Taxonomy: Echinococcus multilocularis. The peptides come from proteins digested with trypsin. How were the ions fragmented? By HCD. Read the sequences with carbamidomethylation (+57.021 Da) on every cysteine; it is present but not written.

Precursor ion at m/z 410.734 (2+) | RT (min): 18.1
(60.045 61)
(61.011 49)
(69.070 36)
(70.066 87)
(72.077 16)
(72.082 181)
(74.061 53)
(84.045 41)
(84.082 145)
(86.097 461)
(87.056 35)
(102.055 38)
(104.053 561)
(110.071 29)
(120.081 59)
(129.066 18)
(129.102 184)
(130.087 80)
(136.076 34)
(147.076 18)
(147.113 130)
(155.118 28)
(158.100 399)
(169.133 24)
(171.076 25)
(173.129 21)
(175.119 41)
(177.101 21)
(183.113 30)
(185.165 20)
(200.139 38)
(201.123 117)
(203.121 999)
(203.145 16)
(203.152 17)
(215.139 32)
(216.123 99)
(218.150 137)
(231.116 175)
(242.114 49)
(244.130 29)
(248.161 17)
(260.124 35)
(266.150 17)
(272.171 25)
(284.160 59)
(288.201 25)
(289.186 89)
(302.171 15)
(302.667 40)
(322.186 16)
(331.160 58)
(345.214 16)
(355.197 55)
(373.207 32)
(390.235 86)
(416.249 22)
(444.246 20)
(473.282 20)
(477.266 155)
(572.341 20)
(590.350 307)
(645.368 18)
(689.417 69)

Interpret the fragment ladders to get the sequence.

Given a precursor m/z of 410.734 and a charge of 2+, the neutral mass equals 819.453 Da.

y series from the C-terminal end, starting value H2O + H+ (19.018):
y1 147.113: +128.095 = K
y2 218.150: +71.037 = A
y3 289.186: +71.036 = A
y4 390.235: +101.049 = T
y5 477.266: +87.031 = S
y6 590.350: +113.084 = L/I
y7 689.417: +99.067 = V
The whole peptide (MH+) lies 131.04 above the last y ion, matching M

The matching peptide is MVLSTAAK; 819.452 Da is its calculated mass. The ladders do not distinguish L from I.

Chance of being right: 99%
Peak labels:
m/z 147.113: y(1)
m/z 218.150: y(2)
m/z 289.186: y(3)
m/z 390.235: y(4)
m/z 477.266: y(5)
m/z 590.350: y(6)
m/z 689.417: y(7)
m/z 345.214: y(7)^2+
m/z 231.116: b(2)
m/z 129.102: y(1)-H2O
m/z 130.087: y(1)-NH3
m/z 200.139: y(2)-H2O
m/z 201.123: y(2)-NH3
m/z 373.207: y(4)-NH3
m/z 572.341: y(6)-H2O
m/z 203.121: a(2)
m/z 242.114: STA-H2O internal
m/z 244.130: TAA internal
m/z 260.124: STA internal
m/z 284.160: LST-H2O internal
m/z 302.171: LST internal
m/z 331.160: STAA internal
m/z 60.045: imm S
m/z 72.082: imm V
m/z 74.061: imm T
m/z 84.082: imm K-NH3
m/z 86.097: imm L/I
m/z 104.053: imm M